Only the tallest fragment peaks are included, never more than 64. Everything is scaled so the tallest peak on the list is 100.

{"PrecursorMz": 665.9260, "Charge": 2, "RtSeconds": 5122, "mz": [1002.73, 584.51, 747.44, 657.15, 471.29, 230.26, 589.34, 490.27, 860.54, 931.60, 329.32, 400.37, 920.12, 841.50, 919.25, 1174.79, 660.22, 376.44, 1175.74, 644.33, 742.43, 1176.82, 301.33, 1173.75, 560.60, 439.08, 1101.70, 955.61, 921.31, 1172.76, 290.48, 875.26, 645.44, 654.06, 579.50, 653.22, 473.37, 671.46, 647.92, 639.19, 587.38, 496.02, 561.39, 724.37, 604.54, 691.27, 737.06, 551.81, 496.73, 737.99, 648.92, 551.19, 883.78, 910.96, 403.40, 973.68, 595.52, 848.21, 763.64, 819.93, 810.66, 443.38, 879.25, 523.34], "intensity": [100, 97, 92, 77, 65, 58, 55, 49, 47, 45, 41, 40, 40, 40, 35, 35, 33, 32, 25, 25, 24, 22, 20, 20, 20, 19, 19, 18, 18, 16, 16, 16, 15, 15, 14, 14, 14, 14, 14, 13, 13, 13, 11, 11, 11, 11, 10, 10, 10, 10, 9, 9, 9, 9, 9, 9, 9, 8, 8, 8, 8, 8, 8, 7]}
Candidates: {"[+229.1629]-VAALSAVNK[+229.1629]": 0.99}
Mods: a TMT 6/10/11-plex tag on the N-terminus and a TMT 6/10/11-plex tag on K9
Elemental formula: C54[13C]8H109N13[15N]2O16
Theoretical neutral mass: 1329.8386 Da
Precursor error: -0.9 ppm
Matched intensity: 57%
Backbone bonds with an ion: 8 of 8
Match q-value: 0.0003
Organism: Paratrimastix pyriformis
Measured neutral mass: 1329.837 Da
Fragment assignments:
y8: 1002.73
b4: 584.51
y5: 747.44
parent-H2O^2+: 657.15
b3: 471.29
y3: 589.34
y2: 490.27
y6: 860.54
y7: 931.60
b1: 329.32
b2: 400.37
b7: 841.50
y4: 660.22
y1: 376.44
b6: 742.43
a1: 301.33
b8: 955.61
b5: 671.46
b6-H2O: 724.37
a3: 443.38

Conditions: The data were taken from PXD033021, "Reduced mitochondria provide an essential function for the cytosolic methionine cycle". Species: Paratrimastix pyriformis. For digestion, trypsin was used. These are CID spectra acquired on Orbitrap Fusion. Fragment tolerance: 0.5 m/z.